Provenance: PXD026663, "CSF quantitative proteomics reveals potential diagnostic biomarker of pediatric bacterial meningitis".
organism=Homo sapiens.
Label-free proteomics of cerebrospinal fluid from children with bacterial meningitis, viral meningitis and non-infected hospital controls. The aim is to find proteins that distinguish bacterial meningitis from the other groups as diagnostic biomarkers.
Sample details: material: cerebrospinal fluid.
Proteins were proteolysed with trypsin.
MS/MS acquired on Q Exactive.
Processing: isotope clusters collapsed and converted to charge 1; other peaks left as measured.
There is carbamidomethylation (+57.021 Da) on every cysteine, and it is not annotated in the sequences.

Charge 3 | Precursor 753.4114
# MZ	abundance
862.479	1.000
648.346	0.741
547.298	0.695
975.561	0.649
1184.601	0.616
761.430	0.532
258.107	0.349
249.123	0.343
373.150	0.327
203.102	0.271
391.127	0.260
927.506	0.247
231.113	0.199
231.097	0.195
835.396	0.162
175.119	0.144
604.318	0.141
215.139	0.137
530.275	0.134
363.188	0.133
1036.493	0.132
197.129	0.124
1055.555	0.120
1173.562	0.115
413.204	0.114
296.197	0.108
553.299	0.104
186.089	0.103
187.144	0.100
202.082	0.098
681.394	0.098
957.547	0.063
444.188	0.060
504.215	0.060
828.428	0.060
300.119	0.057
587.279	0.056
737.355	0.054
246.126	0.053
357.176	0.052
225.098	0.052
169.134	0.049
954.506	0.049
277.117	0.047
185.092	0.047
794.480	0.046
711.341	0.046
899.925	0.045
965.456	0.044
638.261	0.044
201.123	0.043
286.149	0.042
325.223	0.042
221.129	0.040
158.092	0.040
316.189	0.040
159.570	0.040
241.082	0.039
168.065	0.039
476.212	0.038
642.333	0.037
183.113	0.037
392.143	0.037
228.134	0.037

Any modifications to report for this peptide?
Modifications to report: none.

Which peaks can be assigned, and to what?
y1 +R 175.119; y4 +PFQ 547.298; y5 +T 648.346; y6 +I 761.430; y7 +T 862.479; y8 +L 975.561; b2 +TE 231.097; b3 +C 391.127; b4 +I 504.215; b7 +KPV 828.428; b9 +VQ 1055.555; b10 +E 1184.601; b11 2+ +V 642.333; y1-NH3 158.092; y2-NH3 286.149; y4-NH3 530.275; y8-H2O 957.547; a2 203.102; int PV-CO 169.134; int LT-CO 187.144; int PV 197.129; int LT 215.139; int VQ 228.134; int QE 258.107; int PVV 296.197; int TIT 316.189; int KPV 325.223; int VQE 357.176; int PVVQE 553.299

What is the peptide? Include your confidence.
1. TECIKPVVQEVLTITPFQR | 99%